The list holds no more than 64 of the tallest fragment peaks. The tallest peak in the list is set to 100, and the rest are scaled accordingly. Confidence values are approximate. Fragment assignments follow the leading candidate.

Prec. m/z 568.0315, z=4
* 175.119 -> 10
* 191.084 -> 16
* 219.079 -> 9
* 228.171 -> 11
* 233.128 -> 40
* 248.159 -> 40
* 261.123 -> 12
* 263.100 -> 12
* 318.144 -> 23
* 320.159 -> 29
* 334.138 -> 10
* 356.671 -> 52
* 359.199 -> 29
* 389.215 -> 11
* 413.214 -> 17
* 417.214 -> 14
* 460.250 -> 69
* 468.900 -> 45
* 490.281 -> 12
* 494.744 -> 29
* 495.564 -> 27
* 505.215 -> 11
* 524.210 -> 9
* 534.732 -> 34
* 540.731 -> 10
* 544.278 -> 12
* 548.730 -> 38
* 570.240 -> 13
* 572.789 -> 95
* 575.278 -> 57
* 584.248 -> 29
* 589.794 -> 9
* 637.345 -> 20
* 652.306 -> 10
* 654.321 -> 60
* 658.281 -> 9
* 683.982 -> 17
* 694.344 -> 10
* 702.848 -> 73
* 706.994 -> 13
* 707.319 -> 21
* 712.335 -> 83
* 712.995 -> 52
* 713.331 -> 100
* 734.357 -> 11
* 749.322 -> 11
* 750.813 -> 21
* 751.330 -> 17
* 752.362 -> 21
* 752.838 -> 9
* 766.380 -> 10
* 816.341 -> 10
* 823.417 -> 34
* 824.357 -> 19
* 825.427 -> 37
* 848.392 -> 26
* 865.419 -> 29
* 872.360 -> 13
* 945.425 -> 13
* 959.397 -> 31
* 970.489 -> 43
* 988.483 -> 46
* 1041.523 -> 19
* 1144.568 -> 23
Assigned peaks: y1 +R 175.119, y3 +PS 359.199, y4 +T 460.250, y5 +D 575.278, y6 +H 712.335, y6²⁺ 356.671, y7²⁺ +L 413.214, y8 +Y 988.483, y8²⁺ 494.744, y9²⁺ +V 544.278, y10 +G 1144.568, y10²⁺ 572.789, y11²⁺ +Y 654.321, y12²⁺ +P 702.848, y12³⁺ 468.900, b2 +VK 228.171, b7 865.419, b7-NH3 848.392, internal PY-CO 233.128, internal PY 261.123, internal FD 263.100, internal PYG 318.144, internal YGV 320.159, internal PYGV 417.214, internal FDFN 524.210
Call: VKFDFNNPYGVYLHDTPSR - 0.99
Molecular formula: C105H149N27O30 | Theoretical neutral mass: 2268.0964 Da | Mass error: +0.2 ppm | Explained intensity: 52% | Bonds covered: 12 of 18 | Stretches of unproven order: V1-K2, F3-N7, P17-S18

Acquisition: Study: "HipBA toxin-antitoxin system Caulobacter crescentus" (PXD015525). Source organism: Caulobacter vibrioides NA1000. Experimental condition: strain: NA1000; material: cells; genotype: wild type; time: exponential phase; medium: PYE; extract: SCX fraction, IMAC phosphopeptide enrichment. Protease: trypsin. Mass spectrometer Q Exactive, fragmentation HCD.